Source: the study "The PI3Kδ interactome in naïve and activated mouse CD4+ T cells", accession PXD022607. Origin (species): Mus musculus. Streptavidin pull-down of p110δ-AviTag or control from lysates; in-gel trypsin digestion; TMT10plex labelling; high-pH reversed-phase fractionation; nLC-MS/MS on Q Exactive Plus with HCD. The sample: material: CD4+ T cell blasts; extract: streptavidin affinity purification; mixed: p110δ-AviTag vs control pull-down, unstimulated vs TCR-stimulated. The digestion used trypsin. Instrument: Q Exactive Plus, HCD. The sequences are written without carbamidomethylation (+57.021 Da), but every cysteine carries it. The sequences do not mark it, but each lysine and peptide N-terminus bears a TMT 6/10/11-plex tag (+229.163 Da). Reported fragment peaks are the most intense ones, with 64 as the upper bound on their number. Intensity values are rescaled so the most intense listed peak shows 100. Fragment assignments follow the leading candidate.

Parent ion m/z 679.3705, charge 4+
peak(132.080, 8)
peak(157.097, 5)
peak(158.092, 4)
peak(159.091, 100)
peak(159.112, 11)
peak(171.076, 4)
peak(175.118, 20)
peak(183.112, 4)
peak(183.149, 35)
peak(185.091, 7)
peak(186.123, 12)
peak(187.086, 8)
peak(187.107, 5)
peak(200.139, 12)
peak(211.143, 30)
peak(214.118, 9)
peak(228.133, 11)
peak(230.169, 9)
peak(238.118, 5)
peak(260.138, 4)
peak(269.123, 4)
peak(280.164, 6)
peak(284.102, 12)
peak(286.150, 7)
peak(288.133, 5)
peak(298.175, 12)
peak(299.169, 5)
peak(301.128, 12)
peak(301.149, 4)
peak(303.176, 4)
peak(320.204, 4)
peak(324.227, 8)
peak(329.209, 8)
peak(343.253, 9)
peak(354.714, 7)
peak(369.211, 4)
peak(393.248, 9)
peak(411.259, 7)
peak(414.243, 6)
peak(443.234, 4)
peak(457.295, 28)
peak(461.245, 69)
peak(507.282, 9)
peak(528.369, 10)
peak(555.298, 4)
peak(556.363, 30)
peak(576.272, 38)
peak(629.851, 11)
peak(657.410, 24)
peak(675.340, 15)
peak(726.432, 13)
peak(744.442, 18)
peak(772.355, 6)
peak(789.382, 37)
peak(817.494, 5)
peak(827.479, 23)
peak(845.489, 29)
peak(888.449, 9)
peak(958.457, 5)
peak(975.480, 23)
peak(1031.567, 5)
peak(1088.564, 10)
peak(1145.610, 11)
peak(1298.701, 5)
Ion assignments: {"175.118": "y1", "303.176": "y2", "461.245": "y4", "576.272": "y5", "675.340": "y6", "789.382": "y7", "888.449": "y8", "975.480": "y9", "1088.564": "y10", "1298.701": "y12", "343.253": "b1", "457.295": "b2", "556.363": "b3", "657.410": "b4", "744.442": "b5", "845.489": "b6", "1031.567": "b7", "1145.610": "b8", "158.092": "y1-NH3", "286.150": "y2-NH3", "443.234": "y4-H2O", "772.355": "y7-NH3", "958.457": "y9-NH3", "726.432": "b5-H2O", "827.479": "b6-H2O", "528.369": "a3", "817.494": "a6", "157.097": "internal SP-CO", "159.112": "internal SV-CO", "183.149": "internal PL-CO", "185.091": "internal SP", "186.123": "internal NV-CO", "187.107": "internal SV", "200.139": "internal NL-CO", "211.143": "internal PL", "214.118": "internal NV", "228.133": "internal NL", "260.138": "internal TW-CO", "280.164": "internal SPL-H2O", "288.133": "internal TW", "298.175": "internal SPL", "299.169": "internal NLA", "301.128": "internal WN", "301.149": "internal SVN", "324.227": "internal PLL", "369.211": "internal LASP", "411.259": "internal SPLL", "159.091": "immonium W", "230.169": "tag ion"}
Putative peptide: LNVTSTWNLASPLLSVNVDGTQR
Est. probability: 99%
Calculated mass: 2713.4602 Da; Mass error: -2.7 ppm; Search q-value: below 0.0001; Species: Mus musculus; Observed mass: 2713.453 Da; Order not fixed by the main ion series: L9-S11, P12-L13, G20-T21